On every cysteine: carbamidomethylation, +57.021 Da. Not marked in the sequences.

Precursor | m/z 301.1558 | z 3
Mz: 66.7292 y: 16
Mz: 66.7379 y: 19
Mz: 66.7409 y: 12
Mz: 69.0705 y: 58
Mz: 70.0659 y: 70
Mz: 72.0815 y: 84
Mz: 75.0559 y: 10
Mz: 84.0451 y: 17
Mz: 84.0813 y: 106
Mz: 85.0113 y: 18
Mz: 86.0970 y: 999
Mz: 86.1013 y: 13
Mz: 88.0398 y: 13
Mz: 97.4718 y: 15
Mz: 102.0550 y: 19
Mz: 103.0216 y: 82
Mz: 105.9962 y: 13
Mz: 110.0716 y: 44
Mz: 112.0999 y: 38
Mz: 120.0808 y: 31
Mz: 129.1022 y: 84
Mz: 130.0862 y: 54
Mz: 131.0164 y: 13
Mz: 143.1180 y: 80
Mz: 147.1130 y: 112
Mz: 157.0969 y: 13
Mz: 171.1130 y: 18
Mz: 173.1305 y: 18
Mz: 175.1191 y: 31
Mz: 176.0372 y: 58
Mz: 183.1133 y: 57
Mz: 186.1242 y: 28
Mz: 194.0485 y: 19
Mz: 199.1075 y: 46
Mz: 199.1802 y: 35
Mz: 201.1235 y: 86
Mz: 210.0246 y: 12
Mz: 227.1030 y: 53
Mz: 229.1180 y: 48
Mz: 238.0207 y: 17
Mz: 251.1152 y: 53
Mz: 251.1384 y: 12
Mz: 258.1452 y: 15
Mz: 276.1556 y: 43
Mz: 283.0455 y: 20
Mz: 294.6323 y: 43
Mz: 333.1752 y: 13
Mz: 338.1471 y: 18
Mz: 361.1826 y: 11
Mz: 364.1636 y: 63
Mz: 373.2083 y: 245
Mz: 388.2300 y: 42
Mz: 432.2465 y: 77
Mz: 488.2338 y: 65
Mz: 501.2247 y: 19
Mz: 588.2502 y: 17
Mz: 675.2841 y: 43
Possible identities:
* IISSHGCK, near certain
Modifications: only the fixed ones
Monoisotopic mass: 900.4487 Da
Mass error: -3.5 ppm
Explained intensity: 55%
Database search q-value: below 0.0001
Protein's organism: Mus musculus
Assignments: 147.1130 y1+ +K, 364.1636 y3+ +GC, 501.2247 y4+ +H, 251.1152 y4++, 588.2502 y5+ +S, 294.6323 y5++, 675.2841 y6+ +S, 338.1471 y6++, 129.1022 y1-H2O+, 130.0862 y1-NH3+, 199.1802 a2+, 183.1133 int IS-H2O, 201.1235 int IS, 84.0813 immonium K-NH3, 86.0970 immonium L/I, 110.0716 immonium H

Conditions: Organism(s): Mus musculus. Conditions of this sample: genotype: wild type. Peptides were produced with trypsin as the protease. MS2 spectra: HCD, acquired on Q Exactive Plus.